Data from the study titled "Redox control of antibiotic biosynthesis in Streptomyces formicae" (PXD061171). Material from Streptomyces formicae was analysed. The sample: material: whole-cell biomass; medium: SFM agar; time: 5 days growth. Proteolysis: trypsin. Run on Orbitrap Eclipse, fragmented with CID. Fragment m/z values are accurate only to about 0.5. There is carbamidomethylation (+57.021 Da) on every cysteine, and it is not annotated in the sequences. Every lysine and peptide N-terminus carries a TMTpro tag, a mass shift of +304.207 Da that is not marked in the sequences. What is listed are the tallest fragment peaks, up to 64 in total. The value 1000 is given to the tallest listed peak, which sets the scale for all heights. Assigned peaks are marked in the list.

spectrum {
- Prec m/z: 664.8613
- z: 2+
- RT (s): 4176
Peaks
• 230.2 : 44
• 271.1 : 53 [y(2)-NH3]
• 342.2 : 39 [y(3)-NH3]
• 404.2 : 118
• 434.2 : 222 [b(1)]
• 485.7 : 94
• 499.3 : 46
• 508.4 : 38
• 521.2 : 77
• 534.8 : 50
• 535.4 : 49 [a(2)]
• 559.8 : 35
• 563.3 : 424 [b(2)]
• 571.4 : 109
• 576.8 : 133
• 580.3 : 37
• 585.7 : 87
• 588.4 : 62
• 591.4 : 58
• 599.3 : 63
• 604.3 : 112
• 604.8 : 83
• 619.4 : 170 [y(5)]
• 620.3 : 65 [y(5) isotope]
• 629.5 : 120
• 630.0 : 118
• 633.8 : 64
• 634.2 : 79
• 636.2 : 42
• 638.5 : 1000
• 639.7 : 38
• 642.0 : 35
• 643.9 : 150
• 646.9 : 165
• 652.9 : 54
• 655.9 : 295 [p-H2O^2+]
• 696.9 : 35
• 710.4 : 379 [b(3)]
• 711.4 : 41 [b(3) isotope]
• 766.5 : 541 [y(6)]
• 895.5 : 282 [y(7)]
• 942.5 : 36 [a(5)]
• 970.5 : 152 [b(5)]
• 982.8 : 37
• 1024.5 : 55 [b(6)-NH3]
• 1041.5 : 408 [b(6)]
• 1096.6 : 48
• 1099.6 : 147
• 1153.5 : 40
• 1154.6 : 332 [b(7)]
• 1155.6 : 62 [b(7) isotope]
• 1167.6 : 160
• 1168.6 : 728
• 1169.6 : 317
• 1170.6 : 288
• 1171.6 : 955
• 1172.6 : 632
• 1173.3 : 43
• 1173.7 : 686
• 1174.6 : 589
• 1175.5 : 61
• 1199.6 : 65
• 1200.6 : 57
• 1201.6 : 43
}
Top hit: EEFPYAIR
Match confidence: 0.99
Calculated monoisotopic mass: 1327.7097 Da; Share of listed intensity explained: 31%; Cleavages seen: 6 of 7; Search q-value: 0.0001; Protein's organism: Streptomyces formicae; Observed mass: 1327.708 Da; Residues whose order the peaks leave open: P4-Y5